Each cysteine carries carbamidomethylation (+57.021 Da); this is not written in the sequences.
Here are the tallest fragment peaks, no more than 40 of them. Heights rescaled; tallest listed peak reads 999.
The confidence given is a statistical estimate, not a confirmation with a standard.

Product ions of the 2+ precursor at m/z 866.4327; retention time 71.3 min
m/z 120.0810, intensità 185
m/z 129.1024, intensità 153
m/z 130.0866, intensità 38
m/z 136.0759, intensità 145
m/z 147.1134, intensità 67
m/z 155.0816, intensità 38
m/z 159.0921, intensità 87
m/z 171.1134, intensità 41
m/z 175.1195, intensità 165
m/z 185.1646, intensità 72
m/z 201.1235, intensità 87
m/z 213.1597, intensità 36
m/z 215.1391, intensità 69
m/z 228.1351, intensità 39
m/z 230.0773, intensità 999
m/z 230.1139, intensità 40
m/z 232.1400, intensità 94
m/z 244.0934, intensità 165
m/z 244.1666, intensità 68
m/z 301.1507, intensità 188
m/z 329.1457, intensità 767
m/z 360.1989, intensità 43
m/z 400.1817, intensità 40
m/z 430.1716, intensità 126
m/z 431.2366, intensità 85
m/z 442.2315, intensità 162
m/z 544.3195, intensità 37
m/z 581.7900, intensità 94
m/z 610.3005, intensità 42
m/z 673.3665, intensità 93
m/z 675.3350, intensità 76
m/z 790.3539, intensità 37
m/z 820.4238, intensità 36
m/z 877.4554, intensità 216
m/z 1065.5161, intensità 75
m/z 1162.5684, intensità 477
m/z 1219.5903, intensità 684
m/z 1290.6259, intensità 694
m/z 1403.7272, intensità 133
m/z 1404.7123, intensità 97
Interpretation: DNVIAGPGMGFEIAQGR
Confidence: 99%
Formula: C74H118N22O24S
Error: +5.7 ppm
Source protein: Acyl-CoA dehydrogenase family protein (MXAN_5895, Q1CZZ1)
Position in protein: 245-261
Order taken from the database: D1-N2, G8-M9
Peak annotations:
y1 +R 175.1195
y2 +G 232.1400
y3 +Q 360.1989
y4 +A 431.2366
y5 +I 544.3195
y6 +E 673.3665
y7 +F 820.4238
y8 +G 877.4554
y10 +GM 1065.5161
y11 +P 1162.5684
y11++ 581.7900
y12 +G 1219.5903
y12++ 610.3005
y13 +A 1290.6259
y14 +I 1403.7272
b2 +DN 230.0773
b3 +V 329.1457
b4 +I 442.2315
a3 301.1507
internal-GP 155.0816
internal-VI-CO 185.1646
internal-VI 213.1597
imm. F 120.0810

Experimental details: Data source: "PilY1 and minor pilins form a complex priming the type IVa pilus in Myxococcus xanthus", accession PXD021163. Sample species: Myxococcus xanthus DK 1622. Experimental condition: strain: DK1622 derivative. Proteolytic enzyme: trypsin. These spectra were measured on Q Exactive.